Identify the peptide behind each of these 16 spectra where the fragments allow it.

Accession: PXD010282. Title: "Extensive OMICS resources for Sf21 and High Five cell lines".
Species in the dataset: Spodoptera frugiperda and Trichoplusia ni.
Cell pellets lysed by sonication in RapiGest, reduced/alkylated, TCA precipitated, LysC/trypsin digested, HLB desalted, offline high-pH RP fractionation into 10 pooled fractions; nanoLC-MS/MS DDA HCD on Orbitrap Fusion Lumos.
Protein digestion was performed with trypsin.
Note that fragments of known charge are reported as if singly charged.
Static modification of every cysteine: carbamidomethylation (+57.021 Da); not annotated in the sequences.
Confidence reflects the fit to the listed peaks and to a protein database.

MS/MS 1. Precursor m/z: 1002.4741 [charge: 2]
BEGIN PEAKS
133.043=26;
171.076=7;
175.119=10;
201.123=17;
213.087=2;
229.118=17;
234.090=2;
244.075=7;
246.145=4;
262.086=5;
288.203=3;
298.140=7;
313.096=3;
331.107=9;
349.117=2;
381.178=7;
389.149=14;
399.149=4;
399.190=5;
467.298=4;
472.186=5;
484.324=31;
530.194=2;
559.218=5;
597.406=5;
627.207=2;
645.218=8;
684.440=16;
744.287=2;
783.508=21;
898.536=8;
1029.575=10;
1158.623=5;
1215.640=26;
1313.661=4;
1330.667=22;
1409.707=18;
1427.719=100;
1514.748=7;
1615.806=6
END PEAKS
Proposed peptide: DICTSPN[Deamidated]GEMDVSLPVLR - 99%
Molecular formula: C83H138N22O31S2
Monoisotopic mass: 2002.9340 Da
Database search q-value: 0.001
Measured neutral mass: 2002.934 Da
Peaks accounted for:
mz,ion
1427.719,y13
484.324,y4
133.043,imm(C(cam))
1215.640,y11
1330.667,y12
783.508,y7
1409.707,y13-H2O
201.123,a2
229.118,b2
684.440,y6
389.149,b3
1029.575,y9
175.119,y1
331.107,internal CTS-H2O
898.536,y8
645.218,internal PN[Deamidated]GEMD
1514.748,y14
244.075,internal CT-H2O
1615.806,y15
262.086,internal CT
597.406,y5
559.218,b5-H2O
472.186,b4-H2O
1158.623,y10
399.149,internal PN[Deamidated]GE
467.298,y4-NH3
288.203,y2
349.117,internal CTS
213.087,internal PN[Deamidated]
530.194,internal PN[Deamidated]GEM
234.090,internal CT-CO

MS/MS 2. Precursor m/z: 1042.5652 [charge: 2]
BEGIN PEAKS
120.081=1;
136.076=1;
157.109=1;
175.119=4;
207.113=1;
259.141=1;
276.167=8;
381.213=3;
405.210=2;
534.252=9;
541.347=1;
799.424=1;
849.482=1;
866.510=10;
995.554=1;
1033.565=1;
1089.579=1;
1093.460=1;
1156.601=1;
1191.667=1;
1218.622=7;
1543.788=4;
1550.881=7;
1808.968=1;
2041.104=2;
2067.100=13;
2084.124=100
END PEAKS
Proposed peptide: RLASLPLDELTLIDEETR - 90%
Molecular formula: C90H154N24O32
Monoisotopic mass: 2083.1161 Da
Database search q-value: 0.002
Measured neutral mass: 2083.116 Da
Peaks accounted for:
mz,ion
2084.124,p
866.510,b8
534.252,y4
276.167,y2
1218.622,y10
1550.881,b14
175.119,y1
1543.788,y13
405.210,y3
541.347,b5
1808.968,b16
1033.565,p-H2O^2
995.554,b9
849.482,b8-NH3
1191.667,b11-H2O
1089.579,y9
157.109,y1-H2O
259.141,y2-NH3

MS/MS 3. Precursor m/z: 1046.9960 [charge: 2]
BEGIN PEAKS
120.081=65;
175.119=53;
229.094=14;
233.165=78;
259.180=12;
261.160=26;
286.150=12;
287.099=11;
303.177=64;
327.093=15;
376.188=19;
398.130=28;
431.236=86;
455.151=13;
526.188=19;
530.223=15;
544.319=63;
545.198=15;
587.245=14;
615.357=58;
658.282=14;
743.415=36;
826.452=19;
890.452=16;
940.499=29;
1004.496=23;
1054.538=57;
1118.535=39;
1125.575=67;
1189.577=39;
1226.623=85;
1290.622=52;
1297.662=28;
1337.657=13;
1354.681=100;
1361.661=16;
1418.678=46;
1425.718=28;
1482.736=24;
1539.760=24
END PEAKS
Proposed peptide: FIDNGGAGATSNNMQALQQR - 99%
Molecular formula: C85H137N29O31S
Monoisotopic mass: 2091.9756 Da
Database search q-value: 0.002
Measured neutral mass: 2091.977 Da
Peaks accounted for:
mz,ion
431.236,y3
233.165,a2
120.081,imm(F)
303.177,y2
544.319,y4
615.357,y5
175.119,y1
1290.622,y11
1418.678,y13
1189.577,y10
743.415,y6
261.160,b2
376.188,b3
1361.661,y12
530.223,b5-NH3
587.245,b6-NH3
229.094,internal NN
658.282,b7-NH3
286.150,y2-NH3
287.099,internal DNG

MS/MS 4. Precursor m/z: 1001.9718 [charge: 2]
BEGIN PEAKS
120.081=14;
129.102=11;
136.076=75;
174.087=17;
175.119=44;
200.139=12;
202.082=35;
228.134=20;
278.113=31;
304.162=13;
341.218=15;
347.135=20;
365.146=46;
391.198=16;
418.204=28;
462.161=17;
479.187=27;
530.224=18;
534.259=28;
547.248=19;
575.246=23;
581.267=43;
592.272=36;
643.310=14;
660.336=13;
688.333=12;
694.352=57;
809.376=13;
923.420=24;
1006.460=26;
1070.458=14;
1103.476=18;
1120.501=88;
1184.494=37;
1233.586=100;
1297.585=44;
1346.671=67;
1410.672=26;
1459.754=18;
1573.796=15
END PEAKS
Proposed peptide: NSYNLLLNM[Oxidation]NDIYNER as its M+1 isotope - 99%
Molecular formula: C85H132N24O30S
Monoisotopic mass: 2000.9262 Da
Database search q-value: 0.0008
Measured neutral mass: 2001.929 Da (M+1 peak)
Peaks accounted for:
mz,ion
1233.586,y10-CH4SO
1120.501,y9-CH4SO
136.076,imm(Y)
1346.671,y11-CH4SO
694.352,y5
365.146,b3
1297.585,y10
175.119,y1
581.267,y4
1184.494,y9
592.272,b5
202.082,b2
278.113,internal YN
418.204,y3
479.187,b4
1006.460,y8-CH4SO
1410.672,y11
923.420,y7
575.246,b5-NH3
347.135,b3-H2O
228.134,internal NL
1459.754,y12-CH4SO
462.161,b4-NH3
174.087,a2
391.198,internal YNL
1573.796,y13-CH4SO
341.218,internal NLL
1070.458,y8
809.376,y6
304.162,y2
200.139,internal NL-CO
688.333,b6-NH3

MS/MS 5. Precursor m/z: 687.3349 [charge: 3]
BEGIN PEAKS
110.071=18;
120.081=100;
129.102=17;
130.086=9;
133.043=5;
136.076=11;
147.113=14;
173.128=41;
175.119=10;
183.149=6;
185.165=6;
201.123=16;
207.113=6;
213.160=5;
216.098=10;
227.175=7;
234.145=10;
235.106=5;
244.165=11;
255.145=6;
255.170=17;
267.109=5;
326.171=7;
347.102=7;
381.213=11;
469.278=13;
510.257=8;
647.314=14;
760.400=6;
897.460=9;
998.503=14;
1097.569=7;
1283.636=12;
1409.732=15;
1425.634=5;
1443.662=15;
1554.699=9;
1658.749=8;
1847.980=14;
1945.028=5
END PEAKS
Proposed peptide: [Formyl]-LLFSQCGEVTHIHEFSK - 85%; or something else - 15%
Molecular formula: C92H138N24O28S
Monoisotopic mass: 2058.9833 Da
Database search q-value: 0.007
Measured neutral mass: 2058.983 Da
Peaks accounted for:
mz,ion
120.081,imm(F)
173.128,internal VT-CO
110.071,imm(H)
255.170,b2
129.102,y1-H2O
201.123,internal VT
1443.662,y12
647.314,y5
147.113,y1
998.503,y8
1283.636,y11
381.213,y3
234.145,y2
216.098,internal SQ
130.086,y1-NH3
897.460,y7
1554.699,y13-NH3
1658.749,y14
510.257,y4
1097.569,y9
347.102,internal CGE
227.175,a2
760.400,y6
207.113,internal FS-CO
235.106,internal FS
133.043,imm(C(cam))
267.109,internal HE

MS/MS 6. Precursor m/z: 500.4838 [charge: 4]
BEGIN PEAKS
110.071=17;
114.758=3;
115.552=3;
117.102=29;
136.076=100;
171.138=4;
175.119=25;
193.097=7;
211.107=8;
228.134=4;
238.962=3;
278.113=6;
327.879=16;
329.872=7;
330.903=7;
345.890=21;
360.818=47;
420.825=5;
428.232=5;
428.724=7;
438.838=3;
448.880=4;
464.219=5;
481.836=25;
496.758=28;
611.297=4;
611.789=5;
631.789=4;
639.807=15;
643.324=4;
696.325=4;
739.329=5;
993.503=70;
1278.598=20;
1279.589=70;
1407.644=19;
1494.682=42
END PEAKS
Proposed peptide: VQGGYSQGGGDHGRPQQN[Deamidated]R - 75%; or VQGGYSQ[Deamidated]GGGDHGRPQQNR - 15%
Measured neutral mass: 1997.906 Da
Peaks accounted for under the best match:
mz,ion
136.076,imm(Y)
1279.589,y12
993.503,y8
1494.682,y14
175.119,y1
1407.644,y13
110.071,imm(H)
211.107,b2-NH3
428.724,y7^2
278.113,internal GGY
611.789,y11^2
739.329,y14-NH3^2
228.134,b2
631.789,y12-NH3^2
643.324,y5

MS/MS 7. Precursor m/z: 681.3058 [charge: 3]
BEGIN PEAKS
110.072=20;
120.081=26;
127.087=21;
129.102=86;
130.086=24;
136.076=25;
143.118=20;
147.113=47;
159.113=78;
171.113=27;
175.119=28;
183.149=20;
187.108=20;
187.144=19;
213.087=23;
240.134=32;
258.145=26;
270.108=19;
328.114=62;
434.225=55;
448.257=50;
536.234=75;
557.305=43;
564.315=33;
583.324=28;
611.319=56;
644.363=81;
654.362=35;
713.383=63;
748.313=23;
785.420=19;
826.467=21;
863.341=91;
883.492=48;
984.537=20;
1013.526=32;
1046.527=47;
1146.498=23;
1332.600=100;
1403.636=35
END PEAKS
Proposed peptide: KEYDPDDPTGIS[Phospho]PISAEK - 98%
Molecular formula: C85H133N20O36P
Monoisotopic mass: 2040.8929 Da
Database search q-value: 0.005
Measured neutral mass: 2040.896 Da
Peaks accounted for:
mz,ion
863.341,b7
129.102,y1-H2O
644.363,y6
536.234,b4
713.383,y7-H3PO4
328.114,internal DPD
434.225,y4
883.492,y9-H3PO4
147.113,y1
240.134,b2-H2O
258.145,b2
136.076,imm(Y)
130.086,y1-NH3
748.313,b6
826.467,y8-H3PO4
984.537,y10-H3PO4

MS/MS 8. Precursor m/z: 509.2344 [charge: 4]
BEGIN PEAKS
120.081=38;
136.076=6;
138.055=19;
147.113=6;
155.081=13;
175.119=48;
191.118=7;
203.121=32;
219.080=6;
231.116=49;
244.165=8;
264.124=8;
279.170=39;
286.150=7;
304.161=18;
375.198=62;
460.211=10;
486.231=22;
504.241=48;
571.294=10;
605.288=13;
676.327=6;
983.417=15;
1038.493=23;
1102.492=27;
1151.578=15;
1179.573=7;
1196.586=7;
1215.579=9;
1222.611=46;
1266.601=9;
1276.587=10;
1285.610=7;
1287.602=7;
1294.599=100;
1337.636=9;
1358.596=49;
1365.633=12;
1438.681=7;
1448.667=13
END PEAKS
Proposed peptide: AM[Oxidation]EIVLTGNFIDATEAER, carrying a calcium ion in place of two protons (+37.947 Da) at an undetermined site - 40%; or something else - 60%
Measured neutral mass: 2032.908 Da
Peaks accounted for:
mz,ion
1294.599,b12-CH4SO
375.198,y3
1358.596,b12
175.119,y1
504.241,y4
120.081,imm(F)
486.231,y4-H2O
304.161,y2
983.417,b9
155.081,b2-CH4SO
605.288,y5
1365.633,b13-CH4SO
286.150,y2-H2O
1179.573,b11-CH4SO
219.080,b2
676.327,y6

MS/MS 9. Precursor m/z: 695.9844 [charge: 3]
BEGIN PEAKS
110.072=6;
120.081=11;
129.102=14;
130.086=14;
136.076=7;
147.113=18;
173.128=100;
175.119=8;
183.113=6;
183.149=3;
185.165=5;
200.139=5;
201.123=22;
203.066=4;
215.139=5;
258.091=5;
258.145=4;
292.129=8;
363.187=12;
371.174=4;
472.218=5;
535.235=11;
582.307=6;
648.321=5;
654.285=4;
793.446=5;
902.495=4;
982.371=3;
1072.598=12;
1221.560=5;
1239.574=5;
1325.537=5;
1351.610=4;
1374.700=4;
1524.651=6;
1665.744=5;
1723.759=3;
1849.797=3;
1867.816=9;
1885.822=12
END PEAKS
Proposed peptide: SLSDESVEPLTEILGDSEK plus a calcium ion in place of two protons (+37.947 Da), site not determined - 40%; or something else - 60%
Measured neutral mass: 2084.931 Da
Peaks accounted for:
mz,ion
173.128,a2
201.123,b2
147.113,y1
130.086,y1-NH3
129.102,y1-H2O
1885.822,y17
363.187,y3
535.235,y5
1867.816,y17-H2O
183.113,b2-H2O
1665.744,y15-H2O
215.139,internal LT
648.321,y6
1325.537,b12
258.145,y2-H2O
203.066,internal SD
1723.759,b16
982.371,b9

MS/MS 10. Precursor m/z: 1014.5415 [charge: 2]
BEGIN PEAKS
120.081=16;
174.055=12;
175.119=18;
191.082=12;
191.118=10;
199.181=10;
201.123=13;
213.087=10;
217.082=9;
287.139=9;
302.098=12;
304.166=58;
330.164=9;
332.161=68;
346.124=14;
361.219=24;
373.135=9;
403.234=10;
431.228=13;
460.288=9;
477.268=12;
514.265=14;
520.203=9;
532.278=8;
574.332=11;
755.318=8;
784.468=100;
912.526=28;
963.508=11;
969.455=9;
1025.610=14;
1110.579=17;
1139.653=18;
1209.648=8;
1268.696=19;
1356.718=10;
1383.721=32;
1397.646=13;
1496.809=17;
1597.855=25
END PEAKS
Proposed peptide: W[Dioxidation]LVTLDENLQPLNVSVR - 90%
Molecular formula: C90H146N24O29
Monoisotopic mass: 2027.0688 Da
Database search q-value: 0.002
Measured neutral mass: 2027.068 Da
Peaks accounted for:
mz,ion
784.468,y7
332.161,b2
304.166,a2
1383.721,y12
912.526,y8
1597.855,y14
361.219,y3
1268.696,y11
1139.653,y10
175.119,y1
1496.809,y13
514.265,b4-H2O
1025.610,y9
431.228,b3
201.123,internal VT
191.082,a1
574.332,y5
403.234,a3
460.288,y4
330.164,internal TLD
532.278,b4

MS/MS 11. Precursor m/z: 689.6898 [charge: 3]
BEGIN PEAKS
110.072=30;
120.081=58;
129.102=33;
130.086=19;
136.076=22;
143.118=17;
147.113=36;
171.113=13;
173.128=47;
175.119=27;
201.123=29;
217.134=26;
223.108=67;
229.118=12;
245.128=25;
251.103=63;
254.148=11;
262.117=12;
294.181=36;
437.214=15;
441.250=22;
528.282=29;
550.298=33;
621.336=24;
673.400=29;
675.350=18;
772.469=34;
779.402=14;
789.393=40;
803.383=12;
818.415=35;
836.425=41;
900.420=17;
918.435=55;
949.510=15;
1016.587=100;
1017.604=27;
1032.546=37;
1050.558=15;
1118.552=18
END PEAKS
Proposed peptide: VAEHLAGTGLTVENFSFFK - 99%
Molecular formula: C96H143N23O28
Monoisotopic mass: 2066.0473 Da
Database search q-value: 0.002
Measured neutral mass: 2066.048 Da
Peaks accounted for:
mz,ion
120.081,imm(F)
918.435,y7
173.128,internal TV-CO
836.425,b9
789.393,y6
1032.546,b11-H2O
294.181,y2
147.113,y1
818.415,b9-H2O
550.298,b5
129.102,y1-H2O
110.072,imm(H)
528.282,y4
201.123,internal TV
621.336,b6
441.250,y3
130.086,y1-NH3
675.350,y5
1118.552,y9
900.420,y7-H2O
143.118,a2
1050.558,b11
437.214,b4
949.510,b10
779.402,b8
171.113,b2
262.117,internal NF
229.118,internal VE

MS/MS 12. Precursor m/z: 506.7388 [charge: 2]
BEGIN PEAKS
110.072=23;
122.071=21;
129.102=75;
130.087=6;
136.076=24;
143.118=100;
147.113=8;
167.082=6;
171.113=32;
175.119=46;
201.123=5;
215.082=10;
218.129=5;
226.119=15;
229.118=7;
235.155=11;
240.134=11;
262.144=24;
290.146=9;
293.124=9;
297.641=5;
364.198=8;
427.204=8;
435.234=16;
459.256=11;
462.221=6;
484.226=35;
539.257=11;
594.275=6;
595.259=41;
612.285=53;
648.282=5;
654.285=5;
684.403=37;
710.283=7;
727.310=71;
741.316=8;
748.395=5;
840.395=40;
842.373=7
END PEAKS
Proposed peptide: GLTSDYNSR - 99%
Molecular formula: C41H65N13O17
Monoisotopic mass: 1011.4621 Da
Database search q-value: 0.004
Measured neutral mass: 1011.463 Da
Peaks accounted for:
mz,ion
143.118,a2
175.119,y1
171.113,b2
136.076,imm(Y)
539.257,y4
741.316,y6
654.285,y5

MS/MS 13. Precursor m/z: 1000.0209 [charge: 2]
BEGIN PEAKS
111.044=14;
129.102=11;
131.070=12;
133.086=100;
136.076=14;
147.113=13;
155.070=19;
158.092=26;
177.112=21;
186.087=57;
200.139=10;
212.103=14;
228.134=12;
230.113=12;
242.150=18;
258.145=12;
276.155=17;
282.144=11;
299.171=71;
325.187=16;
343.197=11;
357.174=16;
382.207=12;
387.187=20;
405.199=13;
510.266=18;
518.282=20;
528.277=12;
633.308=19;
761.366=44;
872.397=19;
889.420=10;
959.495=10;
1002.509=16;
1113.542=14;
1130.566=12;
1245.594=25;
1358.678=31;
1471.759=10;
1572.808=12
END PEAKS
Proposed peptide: NAIQTILDQLQGADIEEK - 99%
Molecular formula: C85H143N23O32
Monoisotopic mass: 1998.0269 Da
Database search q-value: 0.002
Measured neutral mass: 1998.027 Da
Peaks accounted for:
mz,ion
299.171,b3
186.087,b2
761.366,y7
1358.678,y12
158.092,a2
1245.594,y11
387.187,y3-H2O
518.282,y4
872.397,y8-NH3
633.308,y5
242.150,internal IQ
510.266,b5-H2O
276.155,y2
357.174,internal LDQ
1002.509,y9
325.187,internal IQT-H2O
1113.542,y10-NH3
212.103,internal QT-H2O
405.199,y3
147.113,y1
258.145,y2-H2O
528.277,b5
1130.566,y10
230.113,internal QT
1572.808,y14
343.197,internal IQT
129.102,y1-H2O
282.144,b3-NH3
1471.759,y13
889.420,y8

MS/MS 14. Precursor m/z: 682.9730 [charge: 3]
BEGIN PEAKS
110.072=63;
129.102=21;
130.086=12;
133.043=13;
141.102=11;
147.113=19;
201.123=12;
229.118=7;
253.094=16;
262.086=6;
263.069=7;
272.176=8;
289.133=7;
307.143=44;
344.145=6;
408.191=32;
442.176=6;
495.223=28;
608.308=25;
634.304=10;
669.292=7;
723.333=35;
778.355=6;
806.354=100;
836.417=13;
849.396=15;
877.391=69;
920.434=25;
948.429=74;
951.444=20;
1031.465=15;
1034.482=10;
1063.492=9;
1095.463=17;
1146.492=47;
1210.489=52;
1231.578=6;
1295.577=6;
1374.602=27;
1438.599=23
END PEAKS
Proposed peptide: HDRPQGDAAM[Oxidation]DIDLSTCK as its M+1 isotope - 99%
Molecular formula: C81H132N26O32S2
Monoisotopic mass: 2044.8942 Da
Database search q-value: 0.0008
Measured neutral mass: 2045.897 Da (M+1 peak)
Peaks accounted for:
mz,ion
806.354,b7
948.429,b9
877.391,b8
110.072,imm(H)
1210.489,b11
1146.492,b11-CH4SO
307.143,y2
723.333,y6
408.191,y3
495.223,y4
1374.602,b13-CH4SO
608.308,y5
920.434,a9
1438.599,b13
129.102,y1-H2O
951.444,y8
147.113,y1
1095.463,b10
253.094,b2
1031.465,b10-CH4SO
849.396,a8
836.417,y7
133.043,imm(C(cam))
201.123,internal LS
130.086,y1-NH3
1034.482,y9-CH4SO
634.304,b5
289.133,y2-H2O
229.118,internal DI
263.069,internal M[Oxidation]D
669.292,y12-H2O^2
262.086,internal TC
344.145,internal DID
778.355,a7

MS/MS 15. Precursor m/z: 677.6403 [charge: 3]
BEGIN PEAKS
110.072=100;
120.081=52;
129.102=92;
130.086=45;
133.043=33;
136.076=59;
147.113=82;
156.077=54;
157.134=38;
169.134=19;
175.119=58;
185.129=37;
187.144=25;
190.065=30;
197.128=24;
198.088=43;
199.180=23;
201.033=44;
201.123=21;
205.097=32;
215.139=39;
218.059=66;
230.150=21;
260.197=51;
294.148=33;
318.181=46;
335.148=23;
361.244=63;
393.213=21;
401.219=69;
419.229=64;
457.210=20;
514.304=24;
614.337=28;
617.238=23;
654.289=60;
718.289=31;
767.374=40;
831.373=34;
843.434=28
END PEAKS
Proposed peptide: GCATEDHTTLLLTCYM[Oxidation]K as its M+1 isotope - 90%
Molecular formula: C84H136N22O30S3
Monoisotopic mass: 2028.8955 Da
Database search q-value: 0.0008
Measured neutral mass: 2029.899 Da (M+1 peak)
Peaks accounted for:
mz,ion
110.072,imm(H)
129.102,y1-H2O
147.113,y1
218.059,b2
654.289,y5-CH4SO
136.076,imm(Y)
130.086,y1-NH3
767.374,y6-CH4SO
831.373,y6
133.043,imm(C(cam))
294.148,y2
718.289,y5
190.065,a2
617.238,y4
230.150,y2-CH4SO
393.213,y3-CH4SO
457.210,y3

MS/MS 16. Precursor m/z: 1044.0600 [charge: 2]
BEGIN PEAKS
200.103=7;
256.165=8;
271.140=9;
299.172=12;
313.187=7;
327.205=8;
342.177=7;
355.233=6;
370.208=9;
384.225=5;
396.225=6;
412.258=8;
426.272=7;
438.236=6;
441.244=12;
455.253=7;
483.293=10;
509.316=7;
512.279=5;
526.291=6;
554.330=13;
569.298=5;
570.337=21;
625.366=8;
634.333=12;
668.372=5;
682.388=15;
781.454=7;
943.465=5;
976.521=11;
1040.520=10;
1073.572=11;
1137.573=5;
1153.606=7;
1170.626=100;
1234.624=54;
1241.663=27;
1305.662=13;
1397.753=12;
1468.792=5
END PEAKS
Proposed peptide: VAQAALAGVAPPPPPDAM[Oxidation]QLR as its M+1 isotope - 99%
Molecular formula: C92H152N26O27S
Monoisotopic mass: 2085.1041 Da
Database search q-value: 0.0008
Measured neutral mass: 2086.105 Da (M+1 peak)
Peaks accounted for:
mz,ion
1170.626,y11-CH4SO
1234.624,y11
1241.663,y12-CH4SO
570.337,y5-CH4SO
682.388,b8
1305.662,y12
554.330,b6
1397.753,y14-CH4SO
299.172,b3
441.244,b5
634.333,y5
976.521,y9-CH4SO
1073.572,y10-CH4SO
1040.520,y9
370.208,b4
271.140,internal AQA
327.205,internal AALA
256.165,internal AAL
625.366,b7
313.187,internal ALAG
781.454,b9
342.177,internal AQAA
1468.792,y15-CH4SO
384.225,internal QAAL
1137.573,y10
943.465,y8